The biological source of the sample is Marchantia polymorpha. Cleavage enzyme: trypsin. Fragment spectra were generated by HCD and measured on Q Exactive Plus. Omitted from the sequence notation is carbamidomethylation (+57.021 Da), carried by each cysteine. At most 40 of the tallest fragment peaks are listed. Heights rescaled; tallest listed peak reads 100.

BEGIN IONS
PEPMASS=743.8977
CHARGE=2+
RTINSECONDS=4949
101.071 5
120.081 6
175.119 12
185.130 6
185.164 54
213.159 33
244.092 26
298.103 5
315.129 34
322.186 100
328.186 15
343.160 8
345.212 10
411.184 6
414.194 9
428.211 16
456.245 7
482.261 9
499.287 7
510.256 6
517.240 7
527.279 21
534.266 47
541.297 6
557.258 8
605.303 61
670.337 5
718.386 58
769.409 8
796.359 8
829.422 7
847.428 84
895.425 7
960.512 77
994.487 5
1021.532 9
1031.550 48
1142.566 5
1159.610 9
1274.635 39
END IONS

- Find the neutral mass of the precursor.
  From (m/z − 1.00728) × 2 we get 1485.781 Da.

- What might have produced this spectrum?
  1) LVDQALEIAPDFR (prob. 99%)

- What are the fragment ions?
  y1 175.119
y2 322.186
y4 534.266
y5 605.303
y6 718.386
y7 847.428
y8 960.512
y9 1031.550
y10 1159.610
y11 1274.635
b2 213.159
b3 328.186
b4 456.245
b5 527.279
b7 769.409
y4-NH3 517.240
y7-H2O 829.422
b5-NH3 510.256
a2 185.164
a5 499.287
internal-AL 185.130
internal-DQ 244.092
internal-DQA 315.129
internal-VDQ 343.160
internal-VDQA 414.194
internal-DQAL 428.211
Q immonium 101.071
F immonium 120.081